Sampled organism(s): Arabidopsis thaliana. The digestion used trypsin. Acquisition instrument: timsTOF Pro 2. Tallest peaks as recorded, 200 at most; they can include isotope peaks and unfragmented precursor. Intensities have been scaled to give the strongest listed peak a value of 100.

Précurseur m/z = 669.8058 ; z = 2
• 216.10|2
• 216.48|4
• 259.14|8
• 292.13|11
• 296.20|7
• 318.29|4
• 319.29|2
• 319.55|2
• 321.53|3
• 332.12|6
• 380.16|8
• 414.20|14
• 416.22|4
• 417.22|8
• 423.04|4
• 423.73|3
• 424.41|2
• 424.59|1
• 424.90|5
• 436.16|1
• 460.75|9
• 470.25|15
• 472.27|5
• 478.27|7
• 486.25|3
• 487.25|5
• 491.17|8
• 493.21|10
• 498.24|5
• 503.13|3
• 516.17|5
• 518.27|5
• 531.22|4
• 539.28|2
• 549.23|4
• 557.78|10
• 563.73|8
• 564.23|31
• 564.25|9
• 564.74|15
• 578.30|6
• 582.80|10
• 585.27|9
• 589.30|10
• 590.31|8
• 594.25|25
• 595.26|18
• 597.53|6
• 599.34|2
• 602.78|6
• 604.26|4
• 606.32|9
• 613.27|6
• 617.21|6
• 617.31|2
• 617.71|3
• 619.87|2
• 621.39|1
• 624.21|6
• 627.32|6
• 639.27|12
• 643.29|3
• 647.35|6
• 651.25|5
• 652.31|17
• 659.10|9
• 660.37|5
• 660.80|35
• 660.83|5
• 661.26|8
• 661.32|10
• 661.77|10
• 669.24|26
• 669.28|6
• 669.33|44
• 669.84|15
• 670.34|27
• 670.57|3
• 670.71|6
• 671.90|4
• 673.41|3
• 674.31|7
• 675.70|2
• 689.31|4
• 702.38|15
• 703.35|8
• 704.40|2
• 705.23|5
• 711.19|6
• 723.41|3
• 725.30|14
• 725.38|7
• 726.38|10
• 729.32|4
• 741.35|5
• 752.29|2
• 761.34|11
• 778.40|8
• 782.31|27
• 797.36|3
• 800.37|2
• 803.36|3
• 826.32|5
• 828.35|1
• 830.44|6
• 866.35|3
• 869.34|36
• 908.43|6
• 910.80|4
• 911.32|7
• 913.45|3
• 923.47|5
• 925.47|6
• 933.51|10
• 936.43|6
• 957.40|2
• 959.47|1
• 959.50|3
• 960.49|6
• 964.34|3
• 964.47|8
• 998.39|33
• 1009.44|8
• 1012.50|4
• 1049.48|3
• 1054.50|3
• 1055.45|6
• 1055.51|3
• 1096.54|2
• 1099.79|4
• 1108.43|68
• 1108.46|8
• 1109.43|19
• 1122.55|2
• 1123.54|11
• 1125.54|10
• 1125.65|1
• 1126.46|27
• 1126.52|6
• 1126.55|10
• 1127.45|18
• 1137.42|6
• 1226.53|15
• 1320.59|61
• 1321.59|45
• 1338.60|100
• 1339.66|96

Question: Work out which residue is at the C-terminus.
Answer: Lysine (K)

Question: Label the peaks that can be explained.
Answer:
  493.21 y4
  594.25 y5
  725.30 y6
  782.31 y7
  869.34 y8
  998.39 y9
  1126.46 y10
  563.73 y10 2+
  613.27 y11 2+
  470.25 b4
  1108.43 y10-H2O
  604.26 y11-H2O 2+
  539.28 b5-H2O
  660.80 precursor-H2O 2+
  1338.60 precursor
  595.26 y5 isotope
  1109.43 y10-H2O isotope

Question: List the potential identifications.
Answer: {"LVQESGMTADC(+57.02)K": 0.99}

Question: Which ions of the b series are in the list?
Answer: b4.

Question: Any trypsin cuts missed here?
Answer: No site was missed.

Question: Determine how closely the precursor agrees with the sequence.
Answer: The calculated m/z equals 669.8050; accordingly, the error equals +1.1 ppm.

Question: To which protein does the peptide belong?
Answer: Pentatricopeptide repeat-containing protein MRL1, chloroplastic (MRL1, Q0WLC6), residues 492 to 503 (other genes whose proteins hold it: 4).